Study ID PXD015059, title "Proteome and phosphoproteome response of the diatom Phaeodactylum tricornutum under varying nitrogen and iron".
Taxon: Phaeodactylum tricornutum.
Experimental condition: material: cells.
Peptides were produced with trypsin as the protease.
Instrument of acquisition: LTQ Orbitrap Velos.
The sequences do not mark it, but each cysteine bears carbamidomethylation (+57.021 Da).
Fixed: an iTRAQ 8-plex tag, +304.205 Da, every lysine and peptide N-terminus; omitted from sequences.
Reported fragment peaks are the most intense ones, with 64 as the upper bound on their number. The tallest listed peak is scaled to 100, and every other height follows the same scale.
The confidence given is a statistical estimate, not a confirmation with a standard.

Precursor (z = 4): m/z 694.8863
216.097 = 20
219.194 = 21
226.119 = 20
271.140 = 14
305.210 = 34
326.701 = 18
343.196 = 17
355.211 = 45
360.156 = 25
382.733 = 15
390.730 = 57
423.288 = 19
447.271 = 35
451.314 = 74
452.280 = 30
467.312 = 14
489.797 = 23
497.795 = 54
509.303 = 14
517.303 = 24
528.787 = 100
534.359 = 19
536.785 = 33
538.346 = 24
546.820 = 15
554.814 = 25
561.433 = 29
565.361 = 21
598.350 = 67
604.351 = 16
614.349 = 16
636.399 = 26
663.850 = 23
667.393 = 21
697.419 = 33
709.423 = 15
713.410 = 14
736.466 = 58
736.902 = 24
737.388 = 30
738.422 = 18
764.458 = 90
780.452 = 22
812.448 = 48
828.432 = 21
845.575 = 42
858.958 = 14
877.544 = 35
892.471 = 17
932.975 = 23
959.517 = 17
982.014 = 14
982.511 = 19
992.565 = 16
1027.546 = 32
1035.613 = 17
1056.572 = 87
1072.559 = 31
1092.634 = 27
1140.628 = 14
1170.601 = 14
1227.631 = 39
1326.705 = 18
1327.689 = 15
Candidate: none found